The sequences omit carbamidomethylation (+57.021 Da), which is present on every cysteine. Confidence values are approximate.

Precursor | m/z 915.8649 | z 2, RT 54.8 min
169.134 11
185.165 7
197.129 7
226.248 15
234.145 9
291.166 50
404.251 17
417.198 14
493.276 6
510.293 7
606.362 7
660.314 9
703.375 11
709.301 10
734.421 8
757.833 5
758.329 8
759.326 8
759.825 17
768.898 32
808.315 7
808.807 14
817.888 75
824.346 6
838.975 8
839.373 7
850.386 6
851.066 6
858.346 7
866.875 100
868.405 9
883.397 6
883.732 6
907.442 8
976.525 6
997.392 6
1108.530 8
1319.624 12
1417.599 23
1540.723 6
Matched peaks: 997.392 y9-98, 510.293 b5-98, 185.165 a2, 866.875 prec-98(2+)
Assignment: IVDS[Phospho]LKAES[Phospho]VES[Phospho]GEK - 45%

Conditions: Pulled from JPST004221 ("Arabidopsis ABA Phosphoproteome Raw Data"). The specimen is from Arabidopsis thaliana. Protein digestion was performed with trypsin. The instrument was Q Exactive, and the fragmentation method was HCD.